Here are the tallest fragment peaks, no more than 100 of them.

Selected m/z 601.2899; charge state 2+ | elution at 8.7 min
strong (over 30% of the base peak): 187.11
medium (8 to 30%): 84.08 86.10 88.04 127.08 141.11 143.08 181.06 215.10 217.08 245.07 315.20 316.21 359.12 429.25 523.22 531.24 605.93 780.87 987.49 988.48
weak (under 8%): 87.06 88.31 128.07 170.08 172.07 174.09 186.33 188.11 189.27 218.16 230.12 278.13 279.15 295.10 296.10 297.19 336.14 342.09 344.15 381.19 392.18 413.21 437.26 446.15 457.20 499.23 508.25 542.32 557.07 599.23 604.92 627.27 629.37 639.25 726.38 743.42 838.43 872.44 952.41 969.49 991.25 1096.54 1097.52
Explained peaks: immonium K-NH3 84.08 | immonium L/I 86.10 | immonium N 87.06 | a1+ 88.04 | a2+ 187.11 | a2+ 13C 188.11 | b2+ 215.10 | y2+ 218.16 | internal-DE 245.07 | y3+ 315.20 | internal-VDE 344.15 | internal-DEN 359.12 | y4+ 429.25 | internal-DENS 446.15 | y5+ 542.32 | y6+ 629.37 | y7-NH3+ 726.38 | y7+ 743.42 | y8+ 872.44 | y9-H2O+ 969.49 | y9+ 987.49 | y9+ 13C 988.48
Sequences that fit:
  DVDENSINPAK 0.99
Modified residues: none; Elemental formula: C49H80N14O21; Calculated mass: 1200.5622 Da; Protein: Phosphotransferase (LOC551005, A0A7M7LLV0); Species: Apis mellifera; Order not fixed by the main ion series: D1-V2, A10-K11

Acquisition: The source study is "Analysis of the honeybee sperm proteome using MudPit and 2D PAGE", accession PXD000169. The sample under study is from Apis mellifera. The sample: material: sperm; time: adult male, 2-3 weeks after emergence; method: MudPIT, strong cation exchange then C18, Agilent QTOF. Digested with trypsin.